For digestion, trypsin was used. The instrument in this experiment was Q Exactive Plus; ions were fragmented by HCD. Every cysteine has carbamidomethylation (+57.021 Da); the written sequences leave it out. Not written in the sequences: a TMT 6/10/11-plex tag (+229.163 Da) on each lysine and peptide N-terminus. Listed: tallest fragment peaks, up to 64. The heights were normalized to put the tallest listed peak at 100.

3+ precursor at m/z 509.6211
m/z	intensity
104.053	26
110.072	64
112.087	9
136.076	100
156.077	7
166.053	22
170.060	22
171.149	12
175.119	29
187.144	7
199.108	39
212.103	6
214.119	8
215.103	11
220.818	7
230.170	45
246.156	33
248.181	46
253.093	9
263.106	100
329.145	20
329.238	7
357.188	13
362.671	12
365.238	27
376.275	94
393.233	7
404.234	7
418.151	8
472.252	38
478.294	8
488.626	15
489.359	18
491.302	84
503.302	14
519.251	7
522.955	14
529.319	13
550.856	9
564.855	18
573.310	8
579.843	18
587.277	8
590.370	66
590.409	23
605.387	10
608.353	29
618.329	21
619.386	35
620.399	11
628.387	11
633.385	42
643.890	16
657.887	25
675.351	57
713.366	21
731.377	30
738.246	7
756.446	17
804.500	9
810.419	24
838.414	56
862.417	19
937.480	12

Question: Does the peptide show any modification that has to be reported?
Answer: Yes - deamidation on N4.

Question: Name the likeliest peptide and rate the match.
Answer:
1) SSVN(+0.98)GYVVDK, probability 99%

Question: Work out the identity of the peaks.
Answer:
Y immonium: 136.08
y1: 376.28
y2: 491.30
y3: 590.37
b5: 675.35
b6: 838.41
cleaved tag: 230.17
y2²⁺: 246.16
a6: 810.42
b4: 618.33
b3: 503.30
b7: 937.48
b2: 404.23